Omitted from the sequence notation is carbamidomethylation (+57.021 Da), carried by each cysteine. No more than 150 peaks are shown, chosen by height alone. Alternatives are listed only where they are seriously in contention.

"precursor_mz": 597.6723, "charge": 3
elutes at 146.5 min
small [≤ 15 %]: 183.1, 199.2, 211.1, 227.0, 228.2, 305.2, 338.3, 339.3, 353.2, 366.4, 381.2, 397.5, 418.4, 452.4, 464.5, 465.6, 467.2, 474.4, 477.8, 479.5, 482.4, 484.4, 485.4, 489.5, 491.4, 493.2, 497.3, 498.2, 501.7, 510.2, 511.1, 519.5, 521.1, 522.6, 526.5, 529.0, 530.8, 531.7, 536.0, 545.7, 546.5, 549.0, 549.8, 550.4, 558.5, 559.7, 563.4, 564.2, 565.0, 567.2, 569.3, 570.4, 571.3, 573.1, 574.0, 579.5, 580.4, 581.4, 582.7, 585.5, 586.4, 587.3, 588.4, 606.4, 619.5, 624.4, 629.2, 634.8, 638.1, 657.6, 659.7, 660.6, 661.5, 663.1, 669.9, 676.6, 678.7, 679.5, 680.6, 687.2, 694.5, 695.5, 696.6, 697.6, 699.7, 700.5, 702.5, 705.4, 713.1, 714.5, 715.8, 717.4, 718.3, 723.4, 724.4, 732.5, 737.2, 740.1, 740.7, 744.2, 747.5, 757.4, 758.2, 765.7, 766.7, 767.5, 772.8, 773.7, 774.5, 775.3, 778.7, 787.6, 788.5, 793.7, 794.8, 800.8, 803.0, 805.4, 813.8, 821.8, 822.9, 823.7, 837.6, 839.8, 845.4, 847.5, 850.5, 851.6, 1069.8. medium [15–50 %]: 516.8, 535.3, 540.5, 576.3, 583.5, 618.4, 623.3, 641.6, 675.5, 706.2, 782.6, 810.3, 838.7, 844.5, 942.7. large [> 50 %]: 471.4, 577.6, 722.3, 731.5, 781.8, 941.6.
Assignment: [+43.0058]-EAHELVKPILEAISAK
Estimated confidence: good
Modified residues: carbamylation on the N-terminus
Monoisotopic mass: 1789.9938 Da
Matched intensity: 41%
Backbone bonds with an ion: 12 of 15
Measured neutral mass: 1789.995 Da
Order not shown by the fragments: A12-I13, S14-K16
Fragment ions:
| m/z | ion |
|---|---|
| 471.4 | y9++ |
| 722.3 | b6+ |
| 731.5 | y7+ |
| 941.6 | y9+ |
| 516.8 | y14+++ |
| 540.5 | y15+++ |
| 810.3 | y15++ |
| 706.2 | y13++ |
| 623.3 | b5+ |
| 618.4 | y6+ |
| 535.3 | y10++ |
| 942.7 | y9+ iso1 |
| 844.5 | y8+ |
| 641.6 | y12++ |
| 723.4 | b6+ iso1 |
| 850.5 | b7+ |
| 732.5 | y7+ iso1 |
| 510.2 | b4+ |
| 489.5 | y5+ |
| 474.4 | b8++ |
| 526.5 | y10-H2O++ |
| 845.4 | y8+ iso1 |
| 381.2 | b3+ |
| 305.2 | y3+ |
| 624.4 | b5+ iso1 |
| 1069.8 | y10+ |
| 353.2 | a3+ |
| 851.6 | b7+ iso1 |
| 619.5 | y6+ iso1 |

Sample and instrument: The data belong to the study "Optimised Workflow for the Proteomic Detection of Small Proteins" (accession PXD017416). Biological source: Bacillus subtilis subsp. subtilis str. 168. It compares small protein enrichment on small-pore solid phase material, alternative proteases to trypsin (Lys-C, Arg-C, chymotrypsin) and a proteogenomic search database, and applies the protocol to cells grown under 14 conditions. Conditions of this sample: strain: 168 trp+; material: cells; extract: Lys-C digest; method: LTQ Orbitrap Elite, CID. enzyme=trypsin. Fragmentation | CID. MS2 resolution: low (0.5 m/z tolerance).